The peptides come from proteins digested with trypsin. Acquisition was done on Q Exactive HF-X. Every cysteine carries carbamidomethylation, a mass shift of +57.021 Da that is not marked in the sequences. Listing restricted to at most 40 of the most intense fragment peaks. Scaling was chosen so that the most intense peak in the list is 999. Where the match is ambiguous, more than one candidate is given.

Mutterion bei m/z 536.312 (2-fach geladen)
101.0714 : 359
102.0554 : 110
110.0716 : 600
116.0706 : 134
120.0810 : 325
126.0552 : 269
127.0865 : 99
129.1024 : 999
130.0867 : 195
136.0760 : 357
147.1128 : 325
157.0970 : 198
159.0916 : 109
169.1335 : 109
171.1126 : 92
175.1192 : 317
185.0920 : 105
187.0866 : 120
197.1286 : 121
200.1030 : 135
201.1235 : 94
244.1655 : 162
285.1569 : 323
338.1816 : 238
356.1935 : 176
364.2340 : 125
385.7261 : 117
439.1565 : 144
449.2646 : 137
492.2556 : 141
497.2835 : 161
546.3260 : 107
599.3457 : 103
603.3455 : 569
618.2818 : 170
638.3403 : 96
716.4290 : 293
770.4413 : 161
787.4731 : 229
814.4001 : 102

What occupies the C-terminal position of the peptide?
K (lysine).

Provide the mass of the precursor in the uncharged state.
By the relation M = (m/z − 1.00728) × 2, M is 1070.609 Da.

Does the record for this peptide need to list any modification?
Negative.

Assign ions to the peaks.
m/z 147.1128: y1 +K
m/z 546.3260: y6
m/z 603.3455: y7 +G
m/z 716.4290: y8 +L
m/z 787.4731: y9 +A
m/z 157.0970: b2 +GV
m/z 285.1569: b3 +Q
m/z 356.1935: b4 +A
m/z 130.0867: y1-NH3
m/z 770.4413: y9-NH3
m/z 385.7261: y9-NH3++
m/z 449.2646: y10-H2O++
m/z 338.1816: b4-H2O
m/z 129.1024: a2
m/z 171.1126: LG internal
m/z 200.1030: QA internal
m/z 101.0714: Q immonium

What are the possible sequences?
GVQALGGTGALK - almost certain

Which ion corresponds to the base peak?
m/z 129.1024 is identified as a2, representing the first 2 residues (GV), charge 1+, minus CO.

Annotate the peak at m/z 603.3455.
m/z 603.3455 represents y7, namely the last 7 residues (GGTGALK), charge 1+.